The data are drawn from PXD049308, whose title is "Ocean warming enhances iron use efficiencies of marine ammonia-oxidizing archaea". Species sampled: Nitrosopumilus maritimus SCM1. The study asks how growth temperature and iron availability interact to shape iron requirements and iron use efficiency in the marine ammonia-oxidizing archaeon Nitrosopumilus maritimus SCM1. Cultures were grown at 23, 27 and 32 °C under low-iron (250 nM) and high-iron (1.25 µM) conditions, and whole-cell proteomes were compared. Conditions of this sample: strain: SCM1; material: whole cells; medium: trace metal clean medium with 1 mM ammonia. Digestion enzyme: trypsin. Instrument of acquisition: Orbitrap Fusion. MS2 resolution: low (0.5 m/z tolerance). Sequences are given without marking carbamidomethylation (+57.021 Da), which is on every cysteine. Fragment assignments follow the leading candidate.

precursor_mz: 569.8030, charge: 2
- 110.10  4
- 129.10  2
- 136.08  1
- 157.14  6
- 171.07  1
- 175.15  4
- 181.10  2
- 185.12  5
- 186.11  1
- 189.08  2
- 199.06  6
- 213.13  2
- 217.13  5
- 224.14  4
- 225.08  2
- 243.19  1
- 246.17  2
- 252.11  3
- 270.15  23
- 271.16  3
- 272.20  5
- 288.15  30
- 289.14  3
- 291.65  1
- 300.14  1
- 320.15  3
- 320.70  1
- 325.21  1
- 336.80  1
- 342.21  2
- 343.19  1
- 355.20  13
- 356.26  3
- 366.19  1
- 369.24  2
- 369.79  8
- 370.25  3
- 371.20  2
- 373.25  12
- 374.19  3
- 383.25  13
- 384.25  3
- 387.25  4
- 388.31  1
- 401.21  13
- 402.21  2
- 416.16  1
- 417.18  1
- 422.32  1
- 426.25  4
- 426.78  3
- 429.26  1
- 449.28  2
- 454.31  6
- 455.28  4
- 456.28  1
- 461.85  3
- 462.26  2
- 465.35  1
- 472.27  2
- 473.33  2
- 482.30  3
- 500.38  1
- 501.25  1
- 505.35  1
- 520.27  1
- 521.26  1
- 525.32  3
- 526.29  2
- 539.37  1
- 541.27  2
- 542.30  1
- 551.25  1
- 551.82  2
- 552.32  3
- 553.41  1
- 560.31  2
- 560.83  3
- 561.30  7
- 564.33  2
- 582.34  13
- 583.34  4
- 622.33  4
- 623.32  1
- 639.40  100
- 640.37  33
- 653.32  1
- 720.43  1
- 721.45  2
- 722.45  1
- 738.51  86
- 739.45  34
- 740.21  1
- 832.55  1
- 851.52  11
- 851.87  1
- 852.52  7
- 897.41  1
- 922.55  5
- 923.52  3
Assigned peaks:
y1 +R: 175.15
y2 +A: 246.17
y4 +AH: 454.31
y5 +A: 525.32
y6 +G: 582.34
y7 +G: 639.40
y7^2: 320.15
y8 +V: 738.51
y8^2: 369.79
y9 +I: 851.52
y9^2: 426.25
y10 +A: 922.55
y10^2: 461.85
b2 +ES: 217.13
b3 +A: 288.15
b4 +I: 401.21
y1-H2O: 157.14
y7-NH3: 622.33
b2-H2O: 199.06
b3-H2O: 270.15
b5-H2O: 482.30
a4: 373.25
a5: 472.27
y3 or b4-H2O: 383.25
prec-H2O^2: 560.83
imm H: 110.10
b4 13C: 402.21
y6 13C: 583.34
y7-NH3 13C: 623.32
y7 13C: 640.37
y8 13C: 739.45
y10 13C: 923.52
Candidates: {"ESAIVGGAAHAR": 0.99}
Modifications: none
Chemical formula: C47H79N17O16
Precursor error: +2.1 ppm
Matched intensity: 75%
Backbone bonds with an ion: 9 of 11
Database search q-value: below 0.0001
Neutral mass: 1137.591 Da